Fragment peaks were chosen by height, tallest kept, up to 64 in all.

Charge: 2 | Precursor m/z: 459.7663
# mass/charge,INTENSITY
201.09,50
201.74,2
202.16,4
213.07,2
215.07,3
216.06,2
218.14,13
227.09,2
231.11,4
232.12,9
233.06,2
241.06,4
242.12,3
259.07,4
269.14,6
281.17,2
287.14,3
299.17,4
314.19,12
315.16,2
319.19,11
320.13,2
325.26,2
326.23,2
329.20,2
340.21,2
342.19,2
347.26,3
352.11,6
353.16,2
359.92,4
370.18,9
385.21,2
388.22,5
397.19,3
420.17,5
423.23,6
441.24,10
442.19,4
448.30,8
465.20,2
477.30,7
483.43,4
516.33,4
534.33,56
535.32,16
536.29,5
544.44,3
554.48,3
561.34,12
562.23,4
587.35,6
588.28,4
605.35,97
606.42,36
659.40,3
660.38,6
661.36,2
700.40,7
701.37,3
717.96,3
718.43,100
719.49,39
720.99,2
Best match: SIIAGGTTAK - 0.99
Formula: C39H71N11O14
Monoisotopic mass: 917.5182 Da
Precursor error: -0.2 ppm
Intensity explained: 71%
Cleavages seen: 7 of 9
Protein: Protein HHL1, chloroplastic (HHL1, Q8LDL0)
Location: 99-108
Protein's organism: Arabidopsis thaliana
Peak annotations:
201.09	b2+
218.14	y2+
314.19	b3+
319.19	y3+
385.21	b4+
420.17	y4+
477.30	y5+
534.33	y6+
535.32	y6+ isotope
587.35	y7-H2O+
605.35	y7+
606.42	y7+ isotope
700.40	y8-H2O+
718.43	y8+
719.49	y8+ isotope

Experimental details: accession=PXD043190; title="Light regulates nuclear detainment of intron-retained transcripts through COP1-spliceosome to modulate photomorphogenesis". The sample was taken from Arabidopsis thaliana. The sample: genotype: DCS6 overexpression (YFP tag); treatment: immunoprecipitation bait DCS6 (YFP tag). Digestion was done with trypsin. Tandem mass spectra were obtained on Orbitrap Fusion by means of HCD fragmentation. The fragment scans are low resolution (about ±0.5 m/z).